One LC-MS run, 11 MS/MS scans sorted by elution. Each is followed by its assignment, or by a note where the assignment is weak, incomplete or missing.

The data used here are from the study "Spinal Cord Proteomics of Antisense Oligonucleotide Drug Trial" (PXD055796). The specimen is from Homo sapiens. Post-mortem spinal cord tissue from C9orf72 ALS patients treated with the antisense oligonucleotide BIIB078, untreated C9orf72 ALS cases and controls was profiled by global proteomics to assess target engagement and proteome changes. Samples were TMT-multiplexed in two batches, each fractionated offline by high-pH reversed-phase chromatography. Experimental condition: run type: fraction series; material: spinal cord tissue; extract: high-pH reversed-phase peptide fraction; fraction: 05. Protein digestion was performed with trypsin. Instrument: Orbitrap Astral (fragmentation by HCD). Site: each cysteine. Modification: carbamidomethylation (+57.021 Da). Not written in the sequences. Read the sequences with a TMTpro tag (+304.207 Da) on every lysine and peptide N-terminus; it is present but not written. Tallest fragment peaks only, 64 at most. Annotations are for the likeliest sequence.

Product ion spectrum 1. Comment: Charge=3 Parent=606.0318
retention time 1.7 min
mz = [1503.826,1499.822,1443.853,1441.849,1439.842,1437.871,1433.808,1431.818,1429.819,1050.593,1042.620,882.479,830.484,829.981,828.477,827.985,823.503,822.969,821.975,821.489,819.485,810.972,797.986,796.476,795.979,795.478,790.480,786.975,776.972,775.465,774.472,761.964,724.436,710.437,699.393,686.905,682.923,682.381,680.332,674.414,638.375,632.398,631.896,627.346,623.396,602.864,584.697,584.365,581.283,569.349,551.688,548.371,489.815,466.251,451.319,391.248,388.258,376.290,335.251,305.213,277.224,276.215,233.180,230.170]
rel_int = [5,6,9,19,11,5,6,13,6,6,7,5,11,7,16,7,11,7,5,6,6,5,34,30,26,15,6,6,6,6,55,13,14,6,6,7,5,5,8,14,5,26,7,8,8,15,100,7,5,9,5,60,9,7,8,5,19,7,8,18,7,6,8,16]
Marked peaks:
- 451.319: y1 +K
- 548.371: y2 +P
- 774.472: y4 +PE
- 632.398: y6 2+ +GK
- 682.923: y7 2+ +T
- 1042.620: b4
- 623.396: y6-H2O 2+
- 674.414: y7-NH3 2+
- 584.697: precursor-CH4SO 3+
- 305.213: tag ion
Peptide matches:
- M(+15.99)TGKPEPK: 70%
Neutral mass: 1815.074 Da

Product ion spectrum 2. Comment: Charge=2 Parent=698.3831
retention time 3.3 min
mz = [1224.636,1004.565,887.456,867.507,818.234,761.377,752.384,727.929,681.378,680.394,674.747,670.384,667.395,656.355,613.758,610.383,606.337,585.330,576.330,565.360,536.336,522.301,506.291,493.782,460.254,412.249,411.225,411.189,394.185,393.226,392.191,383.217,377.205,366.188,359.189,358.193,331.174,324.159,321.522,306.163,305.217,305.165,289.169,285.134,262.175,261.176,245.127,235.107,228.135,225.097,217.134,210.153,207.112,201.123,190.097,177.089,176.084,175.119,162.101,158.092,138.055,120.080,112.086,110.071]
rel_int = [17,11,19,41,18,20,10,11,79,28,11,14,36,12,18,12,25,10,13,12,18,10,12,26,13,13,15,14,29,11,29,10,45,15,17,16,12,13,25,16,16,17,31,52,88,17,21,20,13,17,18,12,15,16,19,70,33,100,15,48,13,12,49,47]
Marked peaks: nothing assigned
Peptide matches: no peptide assigned
Neutral mass: 1394.752 Da

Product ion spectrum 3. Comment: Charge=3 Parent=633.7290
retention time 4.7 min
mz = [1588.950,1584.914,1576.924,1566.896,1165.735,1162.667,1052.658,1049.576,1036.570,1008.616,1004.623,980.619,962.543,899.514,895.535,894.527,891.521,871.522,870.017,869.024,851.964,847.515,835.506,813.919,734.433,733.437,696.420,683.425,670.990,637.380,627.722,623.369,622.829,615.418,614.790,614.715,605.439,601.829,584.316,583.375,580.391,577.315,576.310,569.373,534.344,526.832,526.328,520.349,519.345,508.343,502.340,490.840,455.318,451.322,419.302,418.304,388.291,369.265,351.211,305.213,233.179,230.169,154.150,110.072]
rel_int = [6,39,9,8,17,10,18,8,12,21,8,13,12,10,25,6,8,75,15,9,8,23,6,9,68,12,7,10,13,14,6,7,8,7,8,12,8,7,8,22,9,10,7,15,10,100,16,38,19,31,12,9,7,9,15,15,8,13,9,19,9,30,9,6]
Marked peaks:
- 451.322: y1 +K
- 508.343: y2 +G
- 637.380: y3 +E
- 418.304: b1 +L
- 733.437: b4 +VES
- 696.420: b7 2+ +PKE
- 1052.658: y4-NH3
- 526.832: y4-NH3 2+
- 627.722: precursor-H2O 3+
- 305.213: tag ion
Peptide matches:
- LVESPKEGK: 55%
Neutral mass: 1898.165 Da

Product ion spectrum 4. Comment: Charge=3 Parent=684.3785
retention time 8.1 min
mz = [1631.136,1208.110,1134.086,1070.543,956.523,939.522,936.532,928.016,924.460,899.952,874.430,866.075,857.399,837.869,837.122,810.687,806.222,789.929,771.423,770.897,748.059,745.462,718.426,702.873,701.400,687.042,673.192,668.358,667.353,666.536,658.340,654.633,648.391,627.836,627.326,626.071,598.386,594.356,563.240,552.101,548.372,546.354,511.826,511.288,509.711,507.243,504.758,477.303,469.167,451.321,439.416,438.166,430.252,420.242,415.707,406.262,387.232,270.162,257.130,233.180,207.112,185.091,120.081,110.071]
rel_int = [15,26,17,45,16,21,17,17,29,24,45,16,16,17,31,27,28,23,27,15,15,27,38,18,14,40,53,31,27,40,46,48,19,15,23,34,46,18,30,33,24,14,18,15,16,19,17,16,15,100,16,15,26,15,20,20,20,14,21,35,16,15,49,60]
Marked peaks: nothing assigned
Peptide matches: unidentified
Neutral mass: 2050.114 Da

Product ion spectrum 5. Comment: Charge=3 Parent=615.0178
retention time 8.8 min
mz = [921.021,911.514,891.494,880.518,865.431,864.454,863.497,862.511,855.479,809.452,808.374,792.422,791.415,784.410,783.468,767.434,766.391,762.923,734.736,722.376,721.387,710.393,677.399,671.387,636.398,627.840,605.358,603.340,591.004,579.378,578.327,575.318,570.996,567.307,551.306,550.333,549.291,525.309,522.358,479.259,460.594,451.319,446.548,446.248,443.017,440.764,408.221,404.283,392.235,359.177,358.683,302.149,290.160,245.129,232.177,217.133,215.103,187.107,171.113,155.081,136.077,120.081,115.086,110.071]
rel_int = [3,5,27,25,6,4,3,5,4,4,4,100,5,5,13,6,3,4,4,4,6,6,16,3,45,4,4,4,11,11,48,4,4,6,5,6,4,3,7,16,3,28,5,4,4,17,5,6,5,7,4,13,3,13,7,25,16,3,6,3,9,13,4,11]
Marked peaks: nothing assigned
Peptide matches: no confident match
Neutral mass: 1842.032 Da

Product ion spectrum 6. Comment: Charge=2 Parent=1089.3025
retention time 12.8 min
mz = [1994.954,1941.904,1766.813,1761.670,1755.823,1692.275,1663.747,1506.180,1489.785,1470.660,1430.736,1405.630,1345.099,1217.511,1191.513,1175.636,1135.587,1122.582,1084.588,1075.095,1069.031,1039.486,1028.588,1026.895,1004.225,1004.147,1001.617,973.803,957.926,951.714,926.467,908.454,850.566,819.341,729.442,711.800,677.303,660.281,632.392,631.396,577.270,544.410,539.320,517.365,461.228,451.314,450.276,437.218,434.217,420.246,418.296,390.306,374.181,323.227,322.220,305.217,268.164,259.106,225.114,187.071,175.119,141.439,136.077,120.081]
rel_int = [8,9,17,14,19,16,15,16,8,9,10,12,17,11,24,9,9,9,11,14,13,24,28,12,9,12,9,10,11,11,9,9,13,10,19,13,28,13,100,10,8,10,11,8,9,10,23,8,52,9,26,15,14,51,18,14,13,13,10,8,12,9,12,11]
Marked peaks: nothing assigned
Peptide matches: none found
Neutral mass: 2176.590 Da

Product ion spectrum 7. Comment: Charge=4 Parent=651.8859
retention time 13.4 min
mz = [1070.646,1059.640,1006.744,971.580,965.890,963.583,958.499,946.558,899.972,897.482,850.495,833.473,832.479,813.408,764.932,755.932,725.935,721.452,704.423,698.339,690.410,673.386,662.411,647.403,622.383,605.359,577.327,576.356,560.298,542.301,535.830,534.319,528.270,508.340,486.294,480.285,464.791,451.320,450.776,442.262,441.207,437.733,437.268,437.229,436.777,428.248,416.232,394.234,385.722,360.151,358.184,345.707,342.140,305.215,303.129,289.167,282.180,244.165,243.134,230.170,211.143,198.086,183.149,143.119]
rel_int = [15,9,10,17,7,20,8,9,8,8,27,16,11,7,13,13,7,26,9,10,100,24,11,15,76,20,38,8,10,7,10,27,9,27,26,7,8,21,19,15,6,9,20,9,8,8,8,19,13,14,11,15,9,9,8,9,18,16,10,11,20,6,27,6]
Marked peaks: nothing assigned
Peptide matches: no peptide assigned
Neutral mass: 2603.514 Da

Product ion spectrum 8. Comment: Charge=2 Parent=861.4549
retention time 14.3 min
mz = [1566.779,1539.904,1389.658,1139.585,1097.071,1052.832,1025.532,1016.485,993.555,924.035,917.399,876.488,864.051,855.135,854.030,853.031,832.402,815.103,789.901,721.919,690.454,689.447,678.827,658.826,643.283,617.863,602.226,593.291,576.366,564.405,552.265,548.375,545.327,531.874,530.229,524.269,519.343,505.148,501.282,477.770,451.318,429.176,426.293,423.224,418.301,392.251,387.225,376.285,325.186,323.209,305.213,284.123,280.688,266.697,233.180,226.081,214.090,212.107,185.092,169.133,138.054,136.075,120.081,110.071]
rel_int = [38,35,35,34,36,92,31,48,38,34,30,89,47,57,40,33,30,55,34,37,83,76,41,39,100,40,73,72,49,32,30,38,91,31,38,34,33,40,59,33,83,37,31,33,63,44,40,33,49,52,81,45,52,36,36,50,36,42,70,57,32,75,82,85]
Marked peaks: nothing assigned
Peptide matches: no confident match
Neutral mass: 1720.895 Da

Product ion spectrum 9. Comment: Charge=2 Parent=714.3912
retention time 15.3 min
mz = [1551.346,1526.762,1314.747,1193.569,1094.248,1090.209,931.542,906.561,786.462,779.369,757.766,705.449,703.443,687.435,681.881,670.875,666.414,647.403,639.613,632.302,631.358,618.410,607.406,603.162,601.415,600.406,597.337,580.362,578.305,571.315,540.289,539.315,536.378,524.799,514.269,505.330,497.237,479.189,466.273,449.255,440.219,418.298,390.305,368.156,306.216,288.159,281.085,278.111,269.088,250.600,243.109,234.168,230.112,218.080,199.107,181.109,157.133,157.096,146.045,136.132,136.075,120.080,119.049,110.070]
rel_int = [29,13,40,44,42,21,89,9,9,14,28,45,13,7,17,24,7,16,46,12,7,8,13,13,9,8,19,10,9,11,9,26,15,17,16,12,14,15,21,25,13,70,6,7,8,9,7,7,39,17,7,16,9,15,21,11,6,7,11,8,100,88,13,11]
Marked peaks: nothing assigned
Peptide matches: no peptide assigned
Neutral mass: 1426.768 Da

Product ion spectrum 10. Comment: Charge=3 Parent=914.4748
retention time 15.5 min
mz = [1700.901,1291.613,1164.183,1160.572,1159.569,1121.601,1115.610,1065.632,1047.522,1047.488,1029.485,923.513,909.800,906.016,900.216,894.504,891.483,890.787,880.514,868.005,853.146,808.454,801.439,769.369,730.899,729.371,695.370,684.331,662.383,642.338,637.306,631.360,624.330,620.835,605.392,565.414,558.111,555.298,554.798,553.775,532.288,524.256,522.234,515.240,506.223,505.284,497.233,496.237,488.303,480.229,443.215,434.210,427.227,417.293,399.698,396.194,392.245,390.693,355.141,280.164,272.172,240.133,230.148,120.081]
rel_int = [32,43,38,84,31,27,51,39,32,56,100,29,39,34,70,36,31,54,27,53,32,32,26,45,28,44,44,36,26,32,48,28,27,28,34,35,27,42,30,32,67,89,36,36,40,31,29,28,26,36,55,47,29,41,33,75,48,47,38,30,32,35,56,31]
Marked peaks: nothing assigned
Peptide matches: no peptide assigned
Neutral mass: 2740.403 Da

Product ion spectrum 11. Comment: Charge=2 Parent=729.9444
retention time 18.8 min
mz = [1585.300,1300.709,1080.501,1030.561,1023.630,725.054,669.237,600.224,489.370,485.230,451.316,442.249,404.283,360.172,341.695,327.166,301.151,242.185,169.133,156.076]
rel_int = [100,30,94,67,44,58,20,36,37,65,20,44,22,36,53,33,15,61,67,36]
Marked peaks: nothing assigned
Peptide matches: not identified
Neutral mass: 1457.874 Da